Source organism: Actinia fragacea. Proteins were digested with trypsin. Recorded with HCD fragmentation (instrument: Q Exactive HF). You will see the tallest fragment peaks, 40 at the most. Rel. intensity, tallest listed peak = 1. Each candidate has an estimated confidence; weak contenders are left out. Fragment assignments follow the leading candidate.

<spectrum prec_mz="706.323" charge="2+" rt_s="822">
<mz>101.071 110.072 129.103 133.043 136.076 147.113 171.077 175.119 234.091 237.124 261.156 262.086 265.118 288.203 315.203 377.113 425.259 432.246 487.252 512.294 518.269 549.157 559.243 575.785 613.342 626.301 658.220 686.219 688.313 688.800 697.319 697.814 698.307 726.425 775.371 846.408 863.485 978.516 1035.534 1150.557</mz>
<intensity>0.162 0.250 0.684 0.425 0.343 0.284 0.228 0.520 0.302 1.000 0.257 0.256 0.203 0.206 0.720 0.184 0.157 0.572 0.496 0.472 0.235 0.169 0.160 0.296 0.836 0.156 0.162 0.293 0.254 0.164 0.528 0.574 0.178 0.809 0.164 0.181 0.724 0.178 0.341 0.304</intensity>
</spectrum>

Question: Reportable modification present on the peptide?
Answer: Modified: yes (carbamidomethylation on C1 and deamidation on N5).

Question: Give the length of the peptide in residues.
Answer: 12 residues long.

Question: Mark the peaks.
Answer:
m/z 175.119: y1
m/z 288.203: y2
m/z 425.259: y3
m/z 512.294: y4
m/z 613.342: y5
m/z 726.425: y6
m/z 863.485: y7
m/z 432.246: y7^2+
m/z 978.516: y8
m/z 1035.534: y9
m/z 518.269: y9^2+
m/z 1150.557: y10
m/z 575.785: y10^2+
m/z 626.301: y11^2+
m/z 262.086: b2
m/z 377.113: b3
m/z 549.157: b5
m/z 686.219: b6
m/z 133.043: a1
m/z 234.091: a2
m/z 697.319: p-H2O^2+
m/z 697.814: p-NH3^2+
m/z 110.072: Imm-H

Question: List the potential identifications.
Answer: C(cam)TDGN(deam)HLTSHLR, probability 0.99

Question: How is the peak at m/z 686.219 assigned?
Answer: The ion at m/z 686.219 is b6, corresponding to the first 6 residues (CTDGNH), charge 1+.